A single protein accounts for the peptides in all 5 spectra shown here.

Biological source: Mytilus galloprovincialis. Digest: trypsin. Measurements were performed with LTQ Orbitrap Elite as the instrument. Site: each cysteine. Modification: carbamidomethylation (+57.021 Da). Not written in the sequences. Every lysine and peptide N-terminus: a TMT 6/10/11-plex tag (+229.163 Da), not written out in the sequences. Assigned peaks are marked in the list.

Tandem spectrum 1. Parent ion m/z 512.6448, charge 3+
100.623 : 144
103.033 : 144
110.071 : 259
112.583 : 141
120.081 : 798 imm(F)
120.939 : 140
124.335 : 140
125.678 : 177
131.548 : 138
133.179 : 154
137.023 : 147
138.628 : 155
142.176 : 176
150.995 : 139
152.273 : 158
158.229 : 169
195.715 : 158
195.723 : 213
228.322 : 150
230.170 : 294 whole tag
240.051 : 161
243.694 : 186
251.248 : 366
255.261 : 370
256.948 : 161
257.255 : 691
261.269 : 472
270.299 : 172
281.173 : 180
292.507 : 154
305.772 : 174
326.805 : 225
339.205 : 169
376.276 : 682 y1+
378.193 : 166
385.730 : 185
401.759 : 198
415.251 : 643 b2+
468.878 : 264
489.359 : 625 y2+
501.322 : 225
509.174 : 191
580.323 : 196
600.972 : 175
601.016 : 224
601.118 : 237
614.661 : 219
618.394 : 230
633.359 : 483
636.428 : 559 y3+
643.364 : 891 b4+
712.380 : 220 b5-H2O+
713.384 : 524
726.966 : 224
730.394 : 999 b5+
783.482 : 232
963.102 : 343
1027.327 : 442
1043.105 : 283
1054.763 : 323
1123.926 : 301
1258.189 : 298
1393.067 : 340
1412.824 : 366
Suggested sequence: GQIDSVAFIK [0.99]

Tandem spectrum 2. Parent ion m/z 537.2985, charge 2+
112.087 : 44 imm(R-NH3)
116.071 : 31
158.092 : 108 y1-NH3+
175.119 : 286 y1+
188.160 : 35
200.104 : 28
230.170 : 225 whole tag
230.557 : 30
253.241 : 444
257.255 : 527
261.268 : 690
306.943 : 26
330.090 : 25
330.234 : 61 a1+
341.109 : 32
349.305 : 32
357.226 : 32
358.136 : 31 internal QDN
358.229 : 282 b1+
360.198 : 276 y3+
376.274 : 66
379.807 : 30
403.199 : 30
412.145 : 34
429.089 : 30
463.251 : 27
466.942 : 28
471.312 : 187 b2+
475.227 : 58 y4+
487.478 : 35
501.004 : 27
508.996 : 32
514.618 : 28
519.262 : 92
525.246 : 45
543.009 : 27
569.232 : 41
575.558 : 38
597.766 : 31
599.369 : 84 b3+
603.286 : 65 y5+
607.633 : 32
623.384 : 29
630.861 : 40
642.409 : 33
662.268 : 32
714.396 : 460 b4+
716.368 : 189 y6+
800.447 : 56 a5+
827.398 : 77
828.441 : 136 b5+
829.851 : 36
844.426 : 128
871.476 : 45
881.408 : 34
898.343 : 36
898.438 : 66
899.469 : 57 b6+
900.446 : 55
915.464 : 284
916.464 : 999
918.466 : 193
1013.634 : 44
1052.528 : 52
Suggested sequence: QLQDNAR [0.99]

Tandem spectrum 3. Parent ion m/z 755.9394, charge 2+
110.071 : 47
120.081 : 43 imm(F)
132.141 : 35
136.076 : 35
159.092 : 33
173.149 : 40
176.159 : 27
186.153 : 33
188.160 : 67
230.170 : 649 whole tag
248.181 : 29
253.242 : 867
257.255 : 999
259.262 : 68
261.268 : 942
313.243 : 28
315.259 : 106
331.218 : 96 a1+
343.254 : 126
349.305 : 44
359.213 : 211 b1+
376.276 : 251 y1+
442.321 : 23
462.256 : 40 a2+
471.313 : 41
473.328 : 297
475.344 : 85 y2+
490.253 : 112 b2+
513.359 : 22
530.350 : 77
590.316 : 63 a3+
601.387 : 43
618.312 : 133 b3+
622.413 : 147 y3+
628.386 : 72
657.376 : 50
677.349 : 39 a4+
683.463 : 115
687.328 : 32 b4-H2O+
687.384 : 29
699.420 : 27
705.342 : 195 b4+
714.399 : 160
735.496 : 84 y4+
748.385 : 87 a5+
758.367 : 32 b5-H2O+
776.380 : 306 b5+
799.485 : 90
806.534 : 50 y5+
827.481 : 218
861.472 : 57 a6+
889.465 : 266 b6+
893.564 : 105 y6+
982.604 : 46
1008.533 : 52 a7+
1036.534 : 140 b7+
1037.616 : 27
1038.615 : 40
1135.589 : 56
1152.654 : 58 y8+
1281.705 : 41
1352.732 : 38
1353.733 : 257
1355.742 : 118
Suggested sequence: EMQSALFVK [0.99]

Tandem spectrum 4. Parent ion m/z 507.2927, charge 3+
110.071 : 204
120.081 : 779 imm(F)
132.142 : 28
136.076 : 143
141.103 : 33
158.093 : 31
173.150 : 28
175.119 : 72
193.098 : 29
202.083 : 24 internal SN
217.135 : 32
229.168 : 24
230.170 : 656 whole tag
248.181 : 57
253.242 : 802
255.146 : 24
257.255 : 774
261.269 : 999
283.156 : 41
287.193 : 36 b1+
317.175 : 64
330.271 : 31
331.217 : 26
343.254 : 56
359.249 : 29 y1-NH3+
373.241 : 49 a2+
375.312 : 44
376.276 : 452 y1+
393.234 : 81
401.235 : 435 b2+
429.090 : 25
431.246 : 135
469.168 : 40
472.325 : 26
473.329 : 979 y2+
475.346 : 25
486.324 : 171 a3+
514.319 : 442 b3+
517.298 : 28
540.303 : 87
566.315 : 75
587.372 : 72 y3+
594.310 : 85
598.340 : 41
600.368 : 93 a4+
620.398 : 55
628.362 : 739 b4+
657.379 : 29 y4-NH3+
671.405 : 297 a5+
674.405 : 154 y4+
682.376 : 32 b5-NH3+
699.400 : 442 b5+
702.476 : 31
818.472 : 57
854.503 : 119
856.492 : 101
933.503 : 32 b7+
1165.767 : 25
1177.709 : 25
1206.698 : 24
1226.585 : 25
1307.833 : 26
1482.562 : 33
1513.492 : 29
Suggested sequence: GNINAFSNPK [0.99]

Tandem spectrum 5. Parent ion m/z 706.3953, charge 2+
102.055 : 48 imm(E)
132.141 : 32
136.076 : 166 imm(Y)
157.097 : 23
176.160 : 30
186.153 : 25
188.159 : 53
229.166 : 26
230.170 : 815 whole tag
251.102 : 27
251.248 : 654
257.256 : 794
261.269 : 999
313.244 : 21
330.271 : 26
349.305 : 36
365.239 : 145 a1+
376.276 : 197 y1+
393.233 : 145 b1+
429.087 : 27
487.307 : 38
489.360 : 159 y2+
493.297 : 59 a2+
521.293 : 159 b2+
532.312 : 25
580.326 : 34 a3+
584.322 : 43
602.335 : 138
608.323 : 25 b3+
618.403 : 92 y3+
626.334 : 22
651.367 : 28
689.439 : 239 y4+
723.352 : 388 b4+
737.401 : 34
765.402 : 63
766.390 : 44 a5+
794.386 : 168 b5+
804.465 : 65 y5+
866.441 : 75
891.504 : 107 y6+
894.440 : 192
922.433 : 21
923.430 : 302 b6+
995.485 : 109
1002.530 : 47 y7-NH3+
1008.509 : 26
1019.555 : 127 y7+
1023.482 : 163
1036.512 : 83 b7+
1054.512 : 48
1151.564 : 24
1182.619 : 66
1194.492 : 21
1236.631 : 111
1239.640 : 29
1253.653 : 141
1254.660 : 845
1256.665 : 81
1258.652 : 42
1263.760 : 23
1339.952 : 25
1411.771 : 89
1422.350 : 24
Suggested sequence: YQSDAELK [0.99]

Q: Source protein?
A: IF rod domain-containing protein (MGAL_10B045472, A0A8B6FYZ0).

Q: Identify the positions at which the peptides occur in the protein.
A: GNINAFSNPK (39-48), GQIDSVAFIK (128-137), QLQDNAR (163-169), YQSDAELK (335-342), EMQSALFVK (423-431).

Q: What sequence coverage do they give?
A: Residue count: 44 covered of 519 total (8%).